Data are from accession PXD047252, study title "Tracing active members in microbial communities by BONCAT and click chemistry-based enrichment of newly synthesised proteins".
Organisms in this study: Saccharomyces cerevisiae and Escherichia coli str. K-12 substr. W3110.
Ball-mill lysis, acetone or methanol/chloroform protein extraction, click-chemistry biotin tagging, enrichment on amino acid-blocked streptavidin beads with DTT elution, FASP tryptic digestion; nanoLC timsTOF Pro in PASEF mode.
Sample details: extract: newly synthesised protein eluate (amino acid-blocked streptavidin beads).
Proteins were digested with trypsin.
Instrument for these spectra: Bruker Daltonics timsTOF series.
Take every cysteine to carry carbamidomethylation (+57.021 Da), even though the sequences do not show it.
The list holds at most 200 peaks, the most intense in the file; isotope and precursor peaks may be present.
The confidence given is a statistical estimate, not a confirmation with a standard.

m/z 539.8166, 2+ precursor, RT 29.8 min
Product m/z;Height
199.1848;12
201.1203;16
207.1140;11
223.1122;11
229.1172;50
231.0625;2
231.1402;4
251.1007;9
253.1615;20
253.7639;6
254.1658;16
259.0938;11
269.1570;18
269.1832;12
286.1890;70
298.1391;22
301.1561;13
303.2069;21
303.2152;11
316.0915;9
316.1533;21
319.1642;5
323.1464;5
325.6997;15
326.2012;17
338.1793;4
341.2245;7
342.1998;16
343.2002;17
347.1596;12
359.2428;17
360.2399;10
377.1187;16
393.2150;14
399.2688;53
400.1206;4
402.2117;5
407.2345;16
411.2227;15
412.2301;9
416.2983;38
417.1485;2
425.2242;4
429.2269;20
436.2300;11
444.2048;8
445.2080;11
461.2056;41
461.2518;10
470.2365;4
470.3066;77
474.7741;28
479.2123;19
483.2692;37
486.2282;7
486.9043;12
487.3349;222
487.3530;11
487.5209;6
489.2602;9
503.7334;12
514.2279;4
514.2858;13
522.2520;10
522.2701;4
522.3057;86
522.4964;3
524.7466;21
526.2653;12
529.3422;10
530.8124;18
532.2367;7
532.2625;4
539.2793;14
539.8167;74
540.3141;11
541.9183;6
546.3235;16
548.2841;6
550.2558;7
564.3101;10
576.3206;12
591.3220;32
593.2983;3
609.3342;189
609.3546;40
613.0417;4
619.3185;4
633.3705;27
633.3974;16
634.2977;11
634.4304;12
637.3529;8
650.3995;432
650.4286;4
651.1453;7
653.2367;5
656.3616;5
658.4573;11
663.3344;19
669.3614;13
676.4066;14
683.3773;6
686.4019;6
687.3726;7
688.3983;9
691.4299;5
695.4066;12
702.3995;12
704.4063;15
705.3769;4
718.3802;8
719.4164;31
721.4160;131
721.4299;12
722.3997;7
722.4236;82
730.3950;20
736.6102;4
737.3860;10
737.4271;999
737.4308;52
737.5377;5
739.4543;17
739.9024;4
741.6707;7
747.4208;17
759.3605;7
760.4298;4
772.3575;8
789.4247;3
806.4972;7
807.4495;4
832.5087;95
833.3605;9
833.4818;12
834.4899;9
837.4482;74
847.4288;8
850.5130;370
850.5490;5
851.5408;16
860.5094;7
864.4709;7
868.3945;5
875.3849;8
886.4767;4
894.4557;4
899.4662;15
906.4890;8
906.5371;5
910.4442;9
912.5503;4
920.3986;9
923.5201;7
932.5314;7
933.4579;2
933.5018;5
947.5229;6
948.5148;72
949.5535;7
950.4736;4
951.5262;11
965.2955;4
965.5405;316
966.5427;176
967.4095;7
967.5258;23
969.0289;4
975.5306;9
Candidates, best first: {"LDISYALRK": "secure, 99%"}
PTMs: none; Calculated monoisotopic mass: 1077.6182 Da; Precursor mass error: +0.4 ppm; Share of listed intensity explained: 45%; Bond coverage: 8 of 8; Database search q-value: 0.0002; Peptide ends: one end was not made by the enzyme; Stretches of unproven order: none
Assigned peaks: [(303.2152, "y2+"), (416.2983, "y3+"), (487.3349, "y4+"), (650.3995, "y5+"), (325.6997, "y5++"), (737.4308, "y6+"), (850.5130, "y7+"), (965.5405, "y8+"), (483.2692, "y8++"), (229.1172, "b2+"), (342.1998, "b3+"), (429.2269, "b4+"), (663.3344, "b6+"), (932.5314, "b8+"), (286.1890, "y2-NH3+"), (399.2688, "y3-NH3+"), (470.3066, "y4-NH3+"), (633.3705, "y5-NH3+"), (719.4164, "y6-H2O+"), (832.5087, "y7-H2O+"), (833.4818, "y7-NH3+"), (947.5229, "y8-H2O+"), (948.5148, "y8-NH3+"), (411.2227, "b4-H2O+"), (201.1203, "a2+"), (530.8124, "precursor-H2O++"), (539.8167, "precursor++"), (251.1007, "int. SY"), (479.2123, "int. DISY"), (540.3141, "precursor++ isotope"), (834.4899, "y7-NH3+ isotope"), (966.5427, "y8+ isotope")]